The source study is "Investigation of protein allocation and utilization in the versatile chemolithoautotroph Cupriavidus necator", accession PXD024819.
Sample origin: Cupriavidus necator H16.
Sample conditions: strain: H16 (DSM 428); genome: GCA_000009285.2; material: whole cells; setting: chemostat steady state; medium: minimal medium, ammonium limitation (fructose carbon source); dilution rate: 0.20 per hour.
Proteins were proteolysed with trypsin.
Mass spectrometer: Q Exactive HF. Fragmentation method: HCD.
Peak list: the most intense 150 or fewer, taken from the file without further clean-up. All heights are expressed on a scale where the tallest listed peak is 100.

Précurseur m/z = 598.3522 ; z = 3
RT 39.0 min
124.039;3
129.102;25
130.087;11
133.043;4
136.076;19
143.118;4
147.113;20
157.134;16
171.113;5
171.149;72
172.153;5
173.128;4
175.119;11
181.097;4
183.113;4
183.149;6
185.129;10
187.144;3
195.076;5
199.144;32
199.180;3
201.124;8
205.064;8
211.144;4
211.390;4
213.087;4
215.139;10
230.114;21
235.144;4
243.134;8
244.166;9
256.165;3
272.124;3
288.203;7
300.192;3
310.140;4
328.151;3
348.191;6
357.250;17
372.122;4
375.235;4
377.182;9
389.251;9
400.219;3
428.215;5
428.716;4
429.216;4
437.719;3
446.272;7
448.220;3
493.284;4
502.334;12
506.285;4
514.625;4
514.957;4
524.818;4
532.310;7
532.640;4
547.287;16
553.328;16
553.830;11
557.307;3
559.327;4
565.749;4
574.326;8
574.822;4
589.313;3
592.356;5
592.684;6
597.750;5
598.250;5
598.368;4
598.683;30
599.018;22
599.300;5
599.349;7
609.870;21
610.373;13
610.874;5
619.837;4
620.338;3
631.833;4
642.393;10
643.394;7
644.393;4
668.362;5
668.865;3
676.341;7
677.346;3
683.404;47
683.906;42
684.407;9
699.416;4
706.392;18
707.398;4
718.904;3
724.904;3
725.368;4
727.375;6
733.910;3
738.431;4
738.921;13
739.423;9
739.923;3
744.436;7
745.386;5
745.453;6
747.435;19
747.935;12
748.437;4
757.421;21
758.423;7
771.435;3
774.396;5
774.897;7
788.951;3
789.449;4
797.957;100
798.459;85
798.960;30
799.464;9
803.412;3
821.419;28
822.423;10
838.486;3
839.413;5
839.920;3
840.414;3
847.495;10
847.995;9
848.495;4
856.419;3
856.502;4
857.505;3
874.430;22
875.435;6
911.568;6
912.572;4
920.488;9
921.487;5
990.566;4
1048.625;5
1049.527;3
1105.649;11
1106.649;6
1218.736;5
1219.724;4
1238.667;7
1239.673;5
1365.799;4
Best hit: VVTQFLGHIVRGEPIK
Assignment confidence: 99%
Formula: C83H137N23O21; Error: -0.7 ppm; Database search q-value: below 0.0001; Measured neutral mass: 1792.035 Da; Order not fixed by the main ion series: I9-V10, R11-E13, P14-I15
Fragment annotation: 129.10: y1-H2O, 130.09: y1-NH3, 143.12: LG-CO internal, 147.11: y1, 171.11: LG internal, 171.15: a2, 172.15: a2 M+1, 173.13: VT-CO internal, 183.11: VT-H2O internal, 183.15: PI-CO internal, 199.14: b2, 201.12: VT internal, 211.14: PI internal, 230.11: TQ internal, 300.19: b3, 357.25: y3, 377.18: TQF internal, 524.82: y9 2+, 532.31: y14 3+, 532.64: y14 3+ M+1, 553.33: y10 2+, 553.83: y10 2+ M+1, 557.31: b5-H2O, 609.87: y11 2+, 610.37: y11 2+ M+1, 610.87: y11 2+ M+2, 683.40: y12 2+, 683.91: y12 2+ M+1, 684.41: y12 2+ M+2, 699.42: y6, 718.90: b13 2+, 738.43: y13-H2O 2+, 738.92: y13-NH3 2+, 739.42: y13-NH3 2+ M+1, 739.92: y13-NH3 2+ M+2, 747.44: y13 2+, 747.94: y13 2+ M+1, 748.44: y13 2+ M+2, 788.95: y14-H2O 2+, 789.45: y14-NH3 2+, 797.96: y14 2+, 798.46: y14 2+ M+1, 798.96: y14 2+ M+2, 799.46: y14 2+ M+3, 838.49: y15-H2O 2+, 847.50: y15 2+, 848.00: y15 2+ M+1, 848.50: y15 2+ M+2, 911.57: y8, 912.57: y8 M+1, 1048.63: y9, 1105.65: y10, 1106.65: y10 M+1, 1218.74: y11, 1365.80: y12
Further peaks fit a co-eluting peptide: FKGDVPTEVDGM[Oxidation]LTLR (3+, m/z 598.64): 175.12: y1, 288.20: y2, 389.25: y3, 448.22: b4, 502.33: y4, 547.29: b5, 706.39: y6, 745.39: b7, 821.42: y7, 874.43: b8, 920.49: y8, 1049.53: y9